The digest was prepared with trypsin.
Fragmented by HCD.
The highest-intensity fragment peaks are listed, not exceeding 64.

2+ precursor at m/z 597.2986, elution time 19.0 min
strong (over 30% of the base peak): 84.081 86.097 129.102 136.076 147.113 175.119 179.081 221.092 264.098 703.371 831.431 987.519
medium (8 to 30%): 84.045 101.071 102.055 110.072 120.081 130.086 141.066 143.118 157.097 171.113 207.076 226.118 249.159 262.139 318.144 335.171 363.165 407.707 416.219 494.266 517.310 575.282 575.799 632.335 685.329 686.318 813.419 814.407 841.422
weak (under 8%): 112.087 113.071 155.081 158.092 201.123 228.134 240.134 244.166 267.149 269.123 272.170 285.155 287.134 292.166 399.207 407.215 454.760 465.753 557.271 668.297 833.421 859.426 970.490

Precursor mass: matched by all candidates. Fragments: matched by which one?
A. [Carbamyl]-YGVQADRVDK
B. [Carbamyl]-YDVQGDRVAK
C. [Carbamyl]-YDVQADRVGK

Candidate A. Matched ions (b and y): 13 for A, 4 for B and 4 for C.

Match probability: 99%
What each peak is: y1-H2O (129.102), immonium Y (136.076), b2 (264.098), a1 (179.081), immonium K-NH3 (84.081), y7 (831.431), y6 (703.371), y1 (147.113), y9 (987.519), b1 (207.076), y1-NH3 (130.086), immonium Q (101.071), y7-NH3 (814.407), y4 (517.310), immonium Q-NH3 (84.045), y7-NH3++ (407.707), a3 (335.171), y5 (632.335), internal-GV (157.097), y2 (262.139), y7-H2O (813.419), y7++ (416.219), y9++ (494.266), b3 (363.165), internal-VQ (228.134), y8++ (465.753), y7-H2O++ (407.215), immonium R-NH3 (112.087), y9-NH3 (970.490), internal-GVQ (285.155)